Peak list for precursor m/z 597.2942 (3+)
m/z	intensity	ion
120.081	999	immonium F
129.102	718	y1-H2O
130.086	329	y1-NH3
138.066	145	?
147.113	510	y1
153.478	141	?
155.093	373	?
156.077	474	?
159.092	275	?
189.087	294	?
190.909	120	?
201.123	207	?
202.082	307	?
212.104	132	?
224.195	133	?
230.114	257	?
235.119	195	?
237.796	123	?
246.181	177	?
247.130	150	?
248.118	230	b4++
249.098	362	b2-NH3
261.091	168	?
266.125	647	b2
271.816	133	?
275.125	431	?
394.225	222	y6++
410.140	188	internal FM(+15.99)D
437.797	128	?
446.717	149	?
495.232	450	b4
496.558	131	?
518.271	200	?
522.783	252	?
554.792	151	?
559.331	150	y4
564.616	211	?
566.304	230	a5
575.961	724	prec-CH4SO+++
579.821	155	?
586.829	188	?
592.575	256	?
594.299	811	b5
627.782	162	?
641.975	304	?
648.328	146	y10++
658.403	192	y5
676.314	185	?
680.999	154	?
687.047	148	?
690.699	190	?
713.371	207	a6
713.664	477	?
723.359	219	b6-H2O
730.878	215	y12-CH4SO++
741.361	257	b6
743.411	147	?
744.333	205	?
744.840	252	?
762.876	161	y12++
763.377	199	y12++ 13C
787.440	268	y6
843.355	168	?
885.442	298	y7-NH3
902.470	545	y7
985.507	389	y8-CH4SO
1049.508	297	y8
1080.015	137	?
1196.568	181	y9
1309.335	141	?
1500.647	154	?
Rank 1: HQTQVFM(+15.99)DEVRQQK (almost certain)
Mods: oxidation on M7
Formula: C75H120N24O25S
Precursor error: +1.7 ppm
Explained intensity: 53%
Source protein: Eukaryotic translation initiation factor 3 subunit L (LOC113496841, A0A7E5VUJ5)
Location: 413-426
Measured neutral mass: 1788.861 Da

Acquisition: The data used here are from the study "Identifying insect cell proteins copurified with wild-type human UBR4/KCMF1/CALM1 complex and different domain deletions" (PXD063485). The sample comes from Trichoplusia ni. Experimental condition: strain: High Five cells; material: purified recombinant human UBR4/KCMF1/CALM1 complex with copurified insect proteins; extract: HisTrap affinity and size-exclusion purification. Protein cleavage by trypsin. Tandem mass spectra were obtained on Orbitrap Exploris 480 by means of HCD fragmentation.